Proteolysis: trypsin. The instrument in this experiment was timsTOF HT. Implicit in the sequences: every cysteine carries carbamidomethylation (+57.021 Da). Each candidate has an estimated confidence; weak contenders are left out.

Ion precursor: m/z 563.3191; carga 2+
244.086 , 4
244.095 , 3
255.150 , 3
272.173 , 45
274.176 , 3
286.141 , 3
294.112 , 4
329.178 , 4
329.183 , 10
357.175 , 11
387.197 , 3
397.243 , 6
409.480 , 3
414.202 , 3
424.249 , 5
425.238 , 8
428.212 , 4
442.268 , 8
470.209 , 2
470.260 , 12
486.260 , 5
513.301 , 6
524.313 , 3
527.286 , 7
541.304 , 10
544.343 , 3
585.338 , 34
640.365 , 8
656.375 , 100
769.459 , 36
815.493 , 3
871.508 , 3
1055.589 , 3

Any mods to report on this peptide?
None.

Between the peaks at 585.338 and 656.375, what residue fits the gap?
A gap of 71.037 fits alanine (A), residue mass 71.037.

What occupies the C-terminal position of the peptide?
That is arginine (R).

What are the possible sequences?
AGDLLAVVDPR - confident, 99%

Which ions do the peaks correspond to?
244.095: b3; 255.150: y2-NH3; 272.173: y2; 286.141: GDL internal; 329.183: a4; 357.175: b4; 387.197: y3; 442.268: a5; 470.260: b5; 486.260: y4; 513.301: a6; 541.304: b6; 585.338: y5; 640.365: b7; 656.375: y6; 769.459: y7